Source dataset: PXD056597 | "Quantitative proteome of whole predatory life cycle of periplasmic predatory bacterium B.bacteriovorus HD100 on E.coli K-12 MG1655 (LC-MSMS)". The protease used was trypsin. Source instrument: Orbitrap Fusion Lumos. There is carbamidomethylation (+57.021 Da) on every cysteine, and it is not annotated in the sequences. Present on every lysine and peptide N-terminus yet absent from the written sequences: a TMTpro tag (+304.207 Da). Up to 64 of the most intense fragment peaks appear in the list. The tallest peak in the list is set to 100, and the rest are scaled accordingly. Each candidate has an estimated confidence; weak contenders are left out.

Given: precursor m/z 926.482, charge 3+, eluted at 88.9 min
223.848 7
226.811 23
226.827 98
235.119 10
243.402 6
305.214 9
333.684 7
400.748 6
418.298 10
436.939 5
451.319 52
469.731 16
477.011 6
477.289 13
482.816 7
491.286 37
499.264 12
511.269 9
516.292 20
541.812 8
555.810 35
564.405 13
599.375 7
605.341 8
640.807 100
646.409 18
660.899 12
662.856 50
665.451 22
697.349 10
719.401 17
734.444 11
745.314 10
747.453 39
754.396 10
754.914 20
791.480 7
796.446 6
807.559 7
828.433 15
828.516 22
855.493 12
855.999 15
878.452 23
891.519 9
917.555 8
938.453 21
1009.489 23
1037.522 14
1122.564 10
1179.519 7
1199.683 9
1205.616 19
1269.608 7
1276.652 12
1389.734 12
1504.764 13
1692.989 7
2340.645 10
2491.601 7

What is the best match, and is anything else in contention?
IVETPHEVDLAM(+15.99)IMGTGFPPFR - 0.99

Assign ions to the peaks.
516.292 (y4) | 878.452 (y8) | 1009.489 (y9) | 1122.564 (y10) | 1269.608 (y11) | 418.298 (b1) | 646.409 (b3) | 747.453 (b4) | 491.286 (b6^2) | 555.810 (b7^2) | 605.341 (b8^2) | 662.856 (b9^2) | 719.401 (b10^2) | 754.914 (b11^2) | 828.433 (b12^2) | 499.264 (y4-NH3) | 1205.616 (y11-CH4SO) | 1276.652 (y12-CH4SO) | 1389.734 (y13-CH4SO) | 1504.764 (y14-CH4SO) | 305.214 (cleaved tag)